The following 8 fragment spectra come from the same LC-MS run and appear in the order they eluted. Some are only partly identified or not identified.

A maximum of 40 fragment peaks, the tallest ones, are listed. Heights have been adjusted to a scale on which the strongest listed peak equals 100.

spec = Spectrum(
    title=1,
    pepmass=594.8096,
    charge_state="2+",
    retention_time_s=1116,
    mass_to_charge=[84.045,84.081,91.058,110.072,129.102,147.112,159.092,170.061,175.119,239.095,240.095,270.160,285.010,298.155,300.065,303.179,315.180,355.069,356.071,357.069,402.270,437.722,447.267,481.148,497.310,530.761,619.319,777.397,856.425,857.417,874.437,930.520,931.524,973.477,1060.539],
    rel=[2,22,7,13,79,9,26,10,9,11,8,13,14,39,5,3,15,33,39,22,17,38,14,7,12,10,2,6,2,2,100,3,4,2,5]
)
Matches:
  KWPGTGDKGSR (confidence 0.99)
What each peak is:
m/z 84.081: K-NH3 immonium
m/z 159.092: W immonium
m/z 175.119: y1
m/z 298.155: b2-NH3
m/z 315.180: b2
m/z 437.722: y9²⁺
m/z 447.267: y4
m/z 530.761: y10²⁺
m/z 619.319: y6
m/z 856.425: y9-H2O
m/z 857.417: y9-NH3
m/z 874.437: y9

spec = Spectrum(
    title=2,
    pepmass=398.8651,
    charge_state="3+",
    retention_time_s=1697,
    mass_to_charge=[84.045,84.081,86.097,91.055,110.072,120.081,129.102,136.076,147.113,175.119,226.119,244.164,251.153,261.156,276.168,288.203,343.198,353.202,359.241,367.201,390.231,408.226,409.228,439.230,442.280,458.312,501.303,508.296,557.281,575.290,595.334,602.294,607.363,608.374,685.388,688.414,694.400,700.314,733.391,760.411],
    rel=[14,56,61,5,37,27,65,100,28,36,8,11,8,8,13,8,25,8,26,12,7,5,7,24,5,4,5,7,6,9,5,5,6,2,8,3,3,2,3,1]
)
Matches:
  KFSETYYTR (confidence 0.98)
What each peak is:
m/z 84.045: E-H2O immonium
m/z 84.081: K-NH3 immonium
m/z 120.081: F immonium
m/z 136.076: Y immonium
m/z 175.119: y1
m/z 276.168: b2
m/z 439.230: y3
m/z 575.290: b5-H2O
m/z 602.294: y4

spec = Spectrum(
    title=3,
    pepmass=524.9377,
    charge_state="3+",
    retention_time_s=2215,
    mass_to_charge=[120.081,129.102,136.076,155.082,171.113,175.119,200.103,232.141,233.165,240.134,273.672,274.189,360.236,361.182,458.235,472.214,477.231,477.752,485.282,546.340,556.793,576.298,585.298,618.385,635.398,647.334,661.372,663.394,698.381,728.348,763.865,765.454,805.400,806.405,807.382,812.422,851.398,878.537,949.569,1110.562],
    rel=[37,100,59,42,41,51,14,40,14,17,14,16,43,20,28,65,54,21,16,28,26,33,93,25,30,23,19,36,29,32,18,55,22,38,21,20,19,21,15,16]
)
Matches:
  READLLNNAVSNEK (confidence 0.99)
What each peak is:
m/z 129.102: y1-H2O
m/z 472.214: b4
m/z 477.231: y4
m/z 576.298: y5
m/z 585.298: b5
m/z 647.334: y6
m/z 698.381: b6
m/z 812.422: b7
Probably co-isolated: VAIFIEKTK, 2+, precursor 524.82. Ions: b2 171.113, y5 618.385, y6 765.454, y7 878.537, y8 949.569

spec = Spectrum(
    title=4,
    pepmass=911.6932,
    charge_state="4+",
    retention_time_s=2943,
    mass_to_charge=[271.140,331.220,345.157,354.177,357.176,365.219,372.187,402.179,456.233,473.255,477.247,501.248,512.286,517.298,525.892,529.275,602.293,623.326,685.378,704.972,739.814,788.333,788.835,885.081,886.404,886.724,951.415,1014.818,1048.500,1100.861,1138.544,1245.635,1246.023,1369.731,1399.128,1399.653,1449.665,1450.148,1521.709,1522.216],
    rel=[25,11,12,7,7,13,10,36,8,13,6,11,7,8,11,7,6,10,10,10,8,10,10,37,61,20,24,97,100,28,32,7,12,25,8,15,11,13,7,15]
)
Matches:
  MVNGVTPSDELGERPKDTASAQDSEGALRDAAEVK (confidence 0.60)
  other (confidence 0.40)
What each peak is:
m/z 271.140: int(VNG)
m/z 345.157: b3
m/z 372.187: int(NGVT)
m/z 402.179: b4
m/z 473.255: a5
m/z 501.248: b5
m/z 517.298: y5
m/z 602.293: b6
m/z 623.326: y12²⁺
m/z 1014.818: y29³⁺
m/z 1048.500: y30³⁺
m/z 1138.544: y33³⁺
m/z 1245.635: y12
m/z 1521.709: y29²⁺
m/z 1522.216: y29²⁺ iso1

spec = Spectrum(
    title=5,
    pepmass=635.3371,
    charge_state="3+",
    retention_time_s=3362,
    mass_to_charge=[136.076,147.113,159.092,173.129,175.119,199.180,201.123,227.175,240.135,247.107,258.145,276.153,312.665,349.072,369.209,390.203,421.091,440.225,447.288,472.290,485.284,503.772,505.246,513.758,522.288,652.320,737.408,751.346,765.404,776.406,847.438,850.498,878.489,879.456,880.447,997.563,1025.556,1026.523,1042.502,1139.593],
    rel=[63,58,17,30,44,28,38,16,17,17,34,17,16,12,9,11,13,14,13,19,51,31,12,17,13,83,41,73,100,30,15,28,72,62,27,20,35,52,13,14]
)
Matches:
  SRGFGFILFKDSSSVEK (confidence 0.99)
What each peak is:
m/z 147.113: y1
m/z 199.180: int(IL-CO)
m/z 227.175: int(IL)
m/z 258.145: y2-H2O
m/z 276.153: y2
m/z 440.225: y8²⁺
m/z 505.246: b5
m/z 513.758: y9²⁺
m/z 652.320: b6
m/z 737.408: a7
m/z 751.346: y7
m/z 765.404: b7
m/z 850.498: a8
m/z 878.489: b8
m/z 997.563: a9
m/z 1025.556: b9
m/z 1139.593: y10

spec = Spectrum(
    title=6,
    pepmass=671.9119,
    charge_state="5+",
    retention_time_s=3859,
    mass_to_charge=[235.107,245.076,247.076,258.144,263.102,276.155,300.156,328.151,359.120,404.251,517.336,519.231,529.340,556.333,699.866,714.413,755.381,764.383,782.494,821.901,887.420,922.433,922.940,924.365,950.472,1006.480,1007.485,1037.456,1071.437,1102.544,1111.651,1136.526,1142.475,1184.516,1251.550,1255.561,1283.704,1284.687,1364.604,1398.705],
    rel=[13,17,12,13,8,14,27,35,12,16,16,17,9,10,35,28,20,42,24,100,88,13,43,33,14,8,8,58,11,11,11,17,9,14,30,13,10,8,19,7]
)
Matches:
  [+42.0106]-ADVLDLHEAGGEDFAMDEDGDESIHKLKEK (confidence 0.90)
What each peak is:
m/z 235.107: int(DF-CO)
m/z 245.076: int(ED)
m/z 247.076: int(MD)
m/z 258.144: y2-H2O
m/z 263.102: int(DF)
m/z 276.155: y2
m/z 300.156: a3
m/z 328.151: b3
m/z 359.120: int(GGED)
m/z 404.251: y3
m/z 517.336: y4
m/z 556.333: y9²⁺
m/z 699.866: y12²⁺
m/z 755.381: y13-H2O²⁺
m/z 764.383: y13²⁺
m/z 782.494: y6
m/z 821.901: y14²⁺
m/z 887.420: y15²⁺
m/z 922.940: y16²⁺
m/z 1006.480: b9
m/z 1007.485: b9 iso1
m/z 1111.651: y9
m/z 1283.704: y11
m/z 1364.604: b13
m/z 1398.705: y12

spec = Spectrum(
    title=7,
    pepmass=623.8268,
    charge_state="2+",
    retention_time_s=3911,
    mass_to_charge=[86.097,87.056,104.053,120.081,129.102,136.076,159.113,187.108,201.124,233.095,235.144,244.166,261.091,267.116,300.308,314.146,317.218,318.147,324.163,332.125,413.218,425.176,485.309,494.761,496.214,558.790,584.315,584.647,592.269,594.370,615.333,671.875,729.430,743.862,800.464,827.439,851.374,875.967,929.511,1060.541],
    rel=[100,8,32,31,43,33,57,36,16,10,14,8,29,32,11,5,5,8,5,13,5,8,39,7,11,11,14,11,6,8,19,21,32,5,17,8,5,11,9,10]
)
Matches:
  SVMEAPFPALGK (confidence 0.99)
What each peak is:
m/z 86.097: L/I immonium
m/z 104.053: M immonium
m/z 120.081: F immonium
m/z 129.102: y1-H2O
m/z 159.113: a2
m/z 187.108: b2
m/z 233.095: int(ME-CO)
m/z 261.091: int(ME)
m/z 317.218: y3
m/z 318.147: b3
m/z 332.125: int(MEA)
m/z 413.218: int(APFP)
m/z 485.309: y5
m/z 729.430: y7
m/z 800.464: y8
m/z 929.511: y9
m/z 1060.541: y10

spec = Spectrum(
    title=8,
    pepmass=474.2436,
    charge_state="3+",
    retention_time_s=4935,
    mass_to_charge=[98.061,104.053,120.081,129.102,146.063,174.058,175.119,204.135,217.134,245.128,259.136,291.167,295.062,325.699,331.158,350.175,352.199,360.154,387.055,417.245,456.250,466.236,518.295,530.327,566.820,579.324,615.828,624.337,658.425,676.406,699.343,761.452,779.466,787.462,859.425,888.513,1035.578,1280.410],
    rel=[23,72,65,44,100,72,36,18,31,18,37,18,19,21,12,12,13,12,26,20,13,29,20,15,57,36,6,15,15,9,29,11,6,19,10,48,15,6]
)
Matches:
  [+42.0106]-MDPFTEKLLER (confidence 0.99)
What each peak is:
m/z 104.053: M immonium
m/z 120.081: F immonium
m/z 146.063: a1
m/z 174.058: b1
m/z 175.119: y1
m/z 217.134: int(PF-CO)
m/z 245.128: int(PF)
m/z 360.154: int(DPF)
m/z 417.245: y3
m/z 518.295: y8²⁺
m/z 530.327: y4
m/z 566.820: y9²⁺
m/z 615.828: y10-NH3²⁺
m/z 624.337: y10²⁺
m/z 658.425: y5
m/z 787.462: y6
m/z 888.513: y7
m/z 1035.578: y8

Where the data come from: Sample: Mus musculus. Sample conditions: material: nuclear extract; extract: GFP-trap immunoprecipitate. The sample was digested using trypsin. How were the spectra acquired? On Q Exactive HF-X, using HCD.